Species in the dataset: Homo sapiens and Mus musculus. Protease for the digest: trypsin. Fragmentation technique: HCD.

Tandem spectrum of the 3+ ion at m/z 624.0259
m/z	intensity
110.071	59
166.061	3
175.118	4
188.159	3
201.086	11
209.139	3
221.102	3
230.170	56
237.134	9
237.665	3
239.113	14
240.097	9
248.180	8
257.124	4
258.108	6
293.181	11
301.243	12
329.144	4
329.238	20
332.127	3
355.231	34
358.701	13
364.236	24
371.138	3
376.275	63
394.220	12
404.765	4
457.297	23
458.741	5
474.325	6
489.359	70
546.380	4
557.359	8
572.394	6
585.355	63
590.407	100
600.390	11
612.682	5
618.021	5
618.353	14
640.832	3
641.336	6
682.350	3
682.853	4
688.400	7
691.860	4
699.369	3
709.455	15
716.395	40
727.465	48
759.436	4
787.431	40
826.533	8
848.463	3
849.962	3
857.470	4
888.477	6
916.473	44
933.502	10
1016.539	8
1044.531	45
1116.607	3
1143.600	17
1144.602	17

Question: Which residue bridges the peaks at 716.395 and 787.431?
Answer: The spacing comes out at 71.036. That corresponds to alanine (A), residue mass 71.037.

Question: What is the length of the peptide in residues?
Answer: The peptide has 12 residues.

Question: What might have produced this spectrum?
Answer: [+229.1629]-VQQMAEQVHTLK[+229.1629] - 0.99

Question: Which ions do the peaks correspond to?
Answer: {"110.071": "Imm-H", "201.086": "internal-AE", "209.139": "internal-VH-28", "221.102": "internal-HT-18", "230.170": "whole tag", "237.134": "internal-VH", "239.113": "internal-HT", "240.097": "internal-EQ-18", "257.124": "internal-QQ", "258.108": "internal-EQ", "301.243": "a1", "329.144": "internal-AEQ", "329.238": "b1", "332.127": "internal-MAE", "355.231": "y4-18^2", "364.236": "y4^2", "376.275": "y1", "404.765": "y5-18^2", "457.297": "b2", "489.359": "y2", "557.359": "a3", "572.394": "y3-18", "585.355": "b3", "590.407": "y3", "618.021": "prec-18^3", "618.353": "prec-17^3", "640.832": "b9^2", "682.350": "b10-18^2", "682.853": "b10-18^2+i", "688.400": "a4", "699.369": "b4-17", "709.455": "y4-18", "716.395": "b4", "727.465": "y4", "759.436": "a5", "787.431": "b5", "826.533": "y5", "888.477": "a6", "916.473": "b6", "1016.539": "a7", "1044.531": "b7", "1143.600": "b8", "1144.602": "b8+i"}

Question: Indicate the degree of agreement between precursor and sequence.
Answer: The calculated m/z comes out at 624.0255, for an error of +0.6 ppm.

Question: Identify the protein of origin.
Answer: Golgin subfamily A member 2 (Golga2, Q921M4, Mus musculus), residues 411 to 422.

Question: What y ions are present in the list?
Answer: y1, y2, y3, y4 and y5.